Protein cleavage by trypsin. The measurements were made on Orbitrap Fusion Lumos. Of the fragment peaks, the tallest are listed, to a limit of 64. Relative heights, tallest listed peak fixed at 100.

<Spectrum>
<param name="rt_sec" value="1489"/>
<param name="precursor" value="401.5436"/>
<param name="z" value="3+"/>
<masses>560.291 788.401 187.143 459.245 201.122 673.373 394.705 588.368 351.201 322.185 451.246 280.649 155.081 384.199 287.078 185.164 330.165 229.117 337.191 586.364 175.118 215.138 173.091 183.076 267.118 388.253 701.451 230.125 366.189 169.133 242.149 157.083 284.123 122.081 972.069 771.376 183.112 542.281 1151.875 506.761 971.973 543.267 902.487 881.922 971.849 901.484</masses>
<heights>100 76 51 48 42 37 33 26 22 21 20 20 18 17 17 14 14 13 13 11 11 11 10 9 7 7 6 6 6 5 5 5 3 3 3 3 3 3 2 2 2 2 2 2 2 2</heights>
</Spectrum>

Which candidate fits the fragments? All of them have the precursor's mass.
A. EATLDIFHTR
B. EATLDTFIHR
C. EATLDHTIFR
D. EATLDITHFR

Final answer: D, EATLDITHFR. Per candidate, the matched b and y ions number 9 for A, 7 for B, 8 for C and 12 for D.

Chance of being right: 0.99
Ion assignments: 173.091 -> a2, 175.118 -> y1, 183.076 -> b2-H2O, 187.143 -> int(TL-CO), 201.122 -> int(LD-CO), 215.138 -> int(TL), 229.117 -> int(LD), 230.125 -> y3^2+, 280.649 -> y4^2+, 284.123 -> b3-H2O, 322.185 -> y2, 330.165 -> int(TLD), 337.191 -> y5^2+, 394.705 -> y6^2+, 451.246 -> y7^2+, 459.245 -> y3, 542.281 -> y4-H2O, 543.267 -> y4-NH3, 560.291 -> y4, 673.373 -> y5, 771.376 -> y6-NH3, 788.401 -> y6, 901.484 -> y7, 902.487 -> y7 isotope